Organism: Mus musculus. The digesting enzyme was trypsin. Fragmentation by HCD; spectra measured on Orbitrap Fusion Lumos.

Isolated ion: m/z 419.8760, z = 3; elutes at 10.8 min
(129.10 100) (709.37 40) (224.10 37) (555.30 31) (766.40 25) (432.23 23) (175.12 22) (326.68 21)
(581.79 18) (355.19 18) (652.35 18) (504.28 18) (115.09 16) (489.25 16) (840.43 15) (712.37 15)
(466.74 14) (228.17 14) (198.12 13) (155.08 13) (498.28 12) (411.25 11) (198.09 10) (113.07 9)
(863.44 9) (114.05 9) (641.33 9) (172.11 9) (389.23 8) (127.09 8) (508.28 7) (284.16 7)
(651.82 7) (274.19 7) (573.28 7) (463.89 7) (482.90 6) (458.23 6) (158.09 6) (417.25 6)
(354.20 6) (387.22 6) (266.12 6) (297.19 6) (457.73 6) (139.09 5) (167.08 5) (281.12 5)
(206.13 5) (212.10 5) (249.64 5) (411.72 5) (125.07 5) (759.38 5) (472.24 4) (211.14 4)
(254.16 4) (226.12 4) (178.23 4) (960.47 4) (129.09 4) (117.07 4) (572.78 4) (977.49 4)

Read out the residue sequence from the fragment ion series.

The 3+ precursor at m/z 419.8760 corresponds to a neutral mass of 1256.606 Da.

y ions: C-terminus first, starting mass water plus a proton (19.018):
y1 175.12: +156.10 = R
y2 274.19: +99.07 = V
y3 411.25: +137.06 = H
y4 498.28: +87.03 = S
y5 555.30: +57.02 = G
y6 652.35: +97.05 = P
y7 709.37: +57.02 = G
y8 766.40: +57.03 = G
y9 863.44: +97.04 = P
Delta (MH+ - last y): 394.17 = a stretch of undetermined residues

So far the sequence reads [394.17]PGGPGSHVR, with masses in place of the unread parts.

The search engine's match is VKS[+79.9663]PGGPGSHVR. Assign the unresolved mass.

394.17: VKS[+79.9663], 394.162 by calculation
The whole peptide comes to 1256.603 Da, against 1256.606 measured.

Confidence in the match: 99%
Explained peaks: 127.09 (int(PG-CO)) | 155.08 (int(PG)) | 158.09 (y1-NH3) | 175.12 (y1) | 198.09 (b3++) | 206.13 (y3++) | 211.14 (b2-NH3) | 212.10 (int(PGG)) | 228.17 (b2) | 249.64 (y4++) | 266.12 (b5-H2O++) | 274.19 (y2) | 297.19 (b3-H3PO4) | 326.68 (y6++) | 355.19 (y7++) | 387.22 (precursor-H3PO4+++) | 411.25 (y3) | 432.23 (y9++) | 466.74 (y10-H3PO4++) | 498.28 (y4) | 508.28 (b6-H3PO4) | 555.30 (y5) | 652.35 (y6) | 709.37 (y7) | 766.40 (y8) | 863.44 (y9)